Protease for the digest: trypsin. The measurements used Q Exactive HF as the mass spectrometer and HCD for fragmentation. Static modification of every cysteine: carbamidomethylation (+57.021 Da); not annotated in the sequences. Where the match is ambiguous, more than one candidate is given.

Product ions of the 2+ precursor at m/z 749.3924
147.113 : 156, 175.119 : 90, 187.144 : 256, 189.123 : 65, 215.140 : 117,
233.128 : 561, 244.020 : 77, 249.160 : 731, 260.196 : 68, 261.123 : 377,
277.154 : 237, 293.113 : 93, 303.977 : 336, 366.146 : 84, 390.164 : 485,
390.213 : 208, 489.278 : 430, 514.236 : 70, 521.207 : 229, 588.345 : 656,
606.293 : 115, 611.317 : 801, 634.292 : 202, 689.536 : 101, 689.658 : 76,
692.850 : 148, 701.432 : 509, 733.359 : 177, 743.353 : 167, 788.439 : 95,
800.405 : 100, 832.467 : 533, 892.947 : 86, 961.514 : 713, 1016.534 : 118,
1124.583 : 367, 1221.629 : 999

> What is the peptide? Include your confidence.
IYPYEMLVVTNR
Probability: 99%

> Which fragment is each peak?
175.119: y1, 390.213: y3, 489.278: y4, 588.345: y5, 701.432: y6, 832.467: y7, 961.514: y8, 1124.583: y9, 1221.629: y10, 611.317: y10++, 692.850: y11++, 277.154: b2, 249.160: a2, 233.128: int(YP-CO), 261.123: int(YP), 293.113: int(YE), 390.164: int(PYE), 521.207: int(PYEM), 634.292: int(PYEML), 733.359: int(PYEMLV)

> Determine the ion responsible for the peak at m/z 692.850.
m/z: 692.850 | Ion: y11++ | Description: the last 11 residues (YPYEMLVVTNR), charge 2+

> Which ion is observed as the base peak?
m/z: 1221.629 | Ion: y10 | Description: the last 10 residues (PYEMLVVTNR), charge 1+

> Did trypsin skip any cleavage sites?
None were missed.

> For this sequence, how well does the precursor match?
The deviation from the calculated m/z of 749.3921 is +0.3 ppm.